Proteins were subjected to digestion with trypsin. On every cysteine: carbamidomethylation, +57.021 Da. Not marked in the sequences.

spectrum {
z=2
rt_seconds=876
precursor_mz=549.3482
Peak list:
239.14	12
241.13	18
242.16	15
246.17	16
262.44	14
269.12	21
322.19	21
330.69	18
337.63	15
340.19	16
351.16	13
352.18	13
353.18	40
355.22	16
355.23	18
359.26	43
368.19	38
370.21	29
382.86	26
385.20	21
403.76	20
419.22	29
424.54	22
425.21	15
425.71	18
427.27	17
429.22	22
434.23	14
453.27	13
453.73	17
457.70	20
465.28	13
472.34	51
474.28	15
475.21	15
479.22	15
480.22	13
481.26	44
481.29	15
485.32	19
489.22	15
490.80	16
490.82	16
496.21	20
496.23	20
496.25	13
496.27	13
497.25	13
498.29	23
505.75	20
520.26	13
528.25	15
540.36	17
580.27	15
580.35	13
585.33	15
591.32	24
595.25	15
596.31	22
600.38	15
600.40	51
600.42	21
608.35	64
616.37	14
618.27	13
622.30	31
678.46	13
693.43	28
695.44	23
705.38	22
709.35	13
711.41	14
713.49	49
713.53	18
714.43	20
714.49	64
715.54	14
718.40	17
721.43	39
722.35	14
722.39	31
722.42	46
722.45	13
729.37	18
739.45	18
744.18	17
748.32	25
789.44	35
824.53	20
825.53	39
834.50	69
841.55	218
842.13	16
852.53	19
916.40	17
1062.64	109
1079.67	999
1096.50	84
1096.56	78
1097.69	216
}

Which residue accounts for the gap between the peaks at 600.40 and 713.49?
gap=113.09; residue=leucine or isoleucine (L/I); residue mass=113.08

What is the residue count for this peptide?
It contains 9 residues.

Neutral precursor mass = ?
In daltons, 1096.682, from (m/z − 1.00728) × 2.

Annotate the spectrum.
y2 +VK = 246.17, y3 +I = 359.26, y4 +I = 472.34, y5 +Q = 600.40, y6 +L = 713.49, y7 +Q = 841.55, y8^2+ +K = 485.32, b4 = 498.29, b6 +QI = 739.45, b7 +I = 852.53, y7-NH3 = 824.53, b2-H2O = 239.14, b3-NH3 = 368.19, b4-NH3 = 481.26, b5-H2O = 608.35, b6-H2O = 721.43, b6-NH3 = 722.42, b7-H2O = 834.50, precursor = 1097.69

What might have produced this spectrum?
QKQLQIIVK
Confidence in the match: secure

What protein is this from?
CUB and zona pellucida-like domain-containing protein 1 (CUZD1, Q86UP6, Homo sapiens), residues 356 to 364.

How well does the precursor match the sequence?
Calculated m/z: 549.3557; error: -13.6 ppm.

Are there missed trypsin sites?
Number missed: 1, directly after K2.